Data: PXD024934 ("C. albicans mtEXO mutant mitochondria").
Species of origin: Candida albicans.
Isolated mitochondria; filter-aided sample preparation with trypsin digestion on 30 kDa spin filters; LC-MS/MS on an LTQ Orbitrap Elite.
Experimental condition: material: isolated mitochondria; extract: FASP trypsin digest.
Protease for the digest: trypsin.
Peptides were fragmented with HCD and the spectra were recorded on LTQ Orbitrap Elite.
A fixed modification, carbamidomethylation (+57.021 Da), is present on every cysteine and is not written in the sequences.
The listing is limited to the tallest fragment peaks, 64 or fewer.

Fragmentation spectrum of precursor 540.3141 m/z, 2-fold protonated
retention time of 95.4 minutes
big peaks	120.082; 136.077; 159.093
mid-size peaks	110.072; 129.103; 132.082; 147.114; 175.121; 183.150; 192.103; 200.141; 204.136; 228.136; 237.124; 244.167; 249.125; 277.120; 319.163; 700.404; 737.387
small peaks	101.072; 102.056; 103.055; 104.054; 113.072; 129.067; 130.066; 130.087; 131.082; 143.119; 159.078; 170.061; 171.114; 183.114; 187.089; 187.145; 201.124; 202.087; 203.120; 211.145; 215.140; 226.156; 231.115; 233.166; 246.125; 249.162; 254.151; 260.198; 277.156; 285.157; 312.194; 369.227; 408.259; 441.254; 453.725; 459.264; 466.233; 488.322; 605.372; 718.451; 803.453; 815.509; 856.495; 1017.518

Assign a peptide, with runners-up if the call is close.
YTPITFLPK
Certainty: 99%

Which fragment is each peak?
- imm F, 120.082
- y1-H2O, 129.103
- y1-NH3, 130.087
- imm Y, 136.077
- y1, 147.114
- y2-H2O, 226.156
- a2, 237.124
- y2, 244.167
- int TPI, 312.194
- y7²⁺, 408.259
- int PITF, 459.264
- y5, 605.372
- y6, 718.451
- y7, 815.509

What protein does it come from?
Phospholipid-transporting ATPase (DNF1, A0A1D8PJN3), residues 90 to 98.